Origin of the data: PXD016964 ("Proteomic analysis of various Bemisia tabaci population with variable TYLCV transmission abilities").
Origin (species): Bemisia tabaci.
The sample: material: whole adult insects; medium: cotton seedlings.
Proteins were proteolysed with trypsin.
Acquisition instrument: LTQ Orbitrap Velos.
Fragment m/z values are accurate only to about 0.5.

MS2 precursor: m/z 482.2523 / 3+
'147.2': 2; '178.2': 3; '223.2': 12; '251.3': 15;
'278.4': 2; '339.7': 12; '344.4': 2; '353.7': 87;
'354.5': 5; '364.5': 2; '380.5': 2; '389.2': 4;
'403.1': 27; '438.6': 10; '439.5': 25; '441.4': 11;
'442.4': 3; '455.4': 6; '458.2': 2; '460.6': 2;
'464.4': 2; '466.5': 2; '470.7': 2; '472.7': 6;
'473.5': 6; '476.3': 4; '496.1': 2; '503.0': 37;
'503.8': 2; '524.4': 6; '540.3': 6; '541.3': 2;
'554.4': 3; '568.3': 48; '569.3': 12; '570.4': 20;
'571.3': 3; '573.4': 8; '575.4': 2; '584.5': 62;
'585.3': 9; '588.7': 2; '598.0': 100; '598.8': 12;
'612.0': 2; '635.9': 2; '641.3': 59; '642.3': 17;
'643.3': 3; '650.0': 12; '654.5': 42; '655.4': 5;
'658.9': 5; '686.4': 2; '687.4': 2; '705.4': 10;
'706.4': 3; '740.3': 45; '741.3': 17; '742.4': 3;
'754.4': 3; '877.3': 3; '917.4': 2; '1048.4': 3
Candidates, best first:
1. HIFGLHVAEYMK - almost certain
Mods: none
Chemical formula: C68H101N17O16S
Calculated monoisotopic mass: 1443.7333 Da
Matched intensity: 83%
Cleavages seen: 11 of 11
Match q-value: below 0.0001
Protein: Large ribosomal subunit protein uL18 (BEMITA_LOCUS7033, A0A9P0G4Y8)
Measured neutral mass: 1443.735 Da
Peaks accounted for: 147.2 y1, 441.4 y3, 570.4 y4, 641.3 y5, 740.3 y6, 877.3 y7, 439.5 y7++, 524.4 y9++, 598.0 y10++, 654.5 y11++, 251.3 b2, 455.4 b4, 568.3 b5, 705.4 b6, 353.7 b6++, 403.1 b7++, 438.6 b8++, 503.0 b9++, 584.5 b10++, 650.0 b11++, 223.2 a2, 442.4 y3 iso1, 569.3 b5 iso1, 571.3 y4 iso1, 642.3 y5 iso1, 706.4 b6 iso1, 741.3 y6 iso1